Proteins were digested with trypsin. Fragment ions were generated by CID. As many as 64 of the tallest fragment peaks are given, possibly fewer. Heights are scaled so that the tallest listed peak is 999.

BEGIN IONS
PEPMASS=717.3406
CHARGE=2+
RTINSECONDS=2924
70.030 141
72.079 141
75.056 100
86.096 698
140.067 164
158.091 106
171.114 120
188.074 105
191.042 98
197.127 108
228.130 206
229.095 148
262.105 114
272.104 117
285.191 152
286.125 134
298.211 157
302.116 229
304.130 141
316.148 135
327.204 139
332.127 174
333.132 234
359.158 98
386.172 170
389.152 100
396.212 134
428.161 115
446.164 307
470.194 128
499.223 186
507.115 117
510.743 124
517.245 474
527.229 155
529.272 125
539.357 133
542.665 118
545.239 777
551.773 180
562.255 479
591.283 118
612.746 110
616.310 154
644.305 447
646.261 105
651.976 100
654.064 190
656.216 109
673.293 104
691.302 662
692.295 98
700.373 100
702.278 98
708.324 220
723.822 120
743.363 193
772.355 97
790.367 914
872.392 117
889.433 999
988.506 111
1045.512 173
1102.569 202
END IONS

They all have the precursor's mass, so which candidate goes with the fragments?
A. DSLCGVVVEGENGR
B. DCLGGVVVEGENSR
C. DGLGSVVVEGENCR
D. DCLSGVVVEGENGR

B: DCLGGVVVEGENSR. b and y ions matched to peaks: 2 for A, 14 for B, 1 for C and 3 for D.

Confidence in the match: near certain, 99%
Fragment ions: 562.255 (y5); 691.302 (y6); 790.367 (y7); 889.433 (y8); 988.506 (y9); 1045.512 (y10); 1102.569 (y11); 551.773 (y11++); 332.127 (b3); 389.152 (b4); 446.164 (b5); 545.239 (b6); 644.305 (b7); 743.363 (b8); 158.091 (y1-NH3); 673.293 (y6-H2O); 772.355 (y7-H2O); 428.161 (b5-H2O); 527.229 (b6-H2O); 304.130 (a3); 517.245 (a6); 616.310 (a7); 708.324 (prec-H2O++); 171.114 (internal LG); 298.211 (internal VVV); 327.204 (internal LGGV); 72.079 (V immonium); 86.096 (L/I immonium)